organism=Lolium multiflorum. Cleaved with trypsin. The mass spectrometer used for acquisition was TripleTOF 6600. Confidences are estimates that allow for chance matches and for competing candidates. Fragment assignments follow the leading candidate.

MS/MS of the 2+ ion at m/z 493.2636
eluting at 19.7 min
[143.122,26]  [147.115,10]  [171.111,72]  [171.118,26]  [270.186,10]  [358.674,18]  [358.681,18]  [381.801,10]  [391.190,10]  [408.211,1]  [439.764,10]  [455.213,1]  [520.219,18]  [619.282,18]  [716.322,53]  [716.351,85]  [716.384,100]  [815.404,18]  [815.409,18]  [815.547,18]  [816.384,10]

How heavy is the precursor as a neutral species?
984.513 Da, found by subtracting 1.00728 from the m/z and multiplying the difference by 2.

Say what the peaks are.
a(2) at 143.122, y(1) at 147.115, b(2) at 171.111, b(3) at 270.186, y(6)++ at 358.674, y(3) at 391.190, y(7)++ at 408.211, internal PVEE at 455.213, y(4) at 520.219, y(5) at 619.282, y(6) at 716.351, y(7) at 815.409

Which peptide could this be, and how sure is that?
AVVPVEEDK, 0.99

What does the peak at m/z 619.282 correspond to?
The ion observed at m/z 619.282 is y(5). It represents the last 5 residues (VEEDK), charge 1+.

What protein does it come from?
Remorin (QYE76_045166, A0AAD8WZT8), residues 41 to 49 (other genes whose proteins hold it: 1).

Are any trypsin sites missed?
No.

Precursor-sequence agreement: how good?
The calculated m/z equals 493.2637; accordingly, the error equals -0.1 ppm.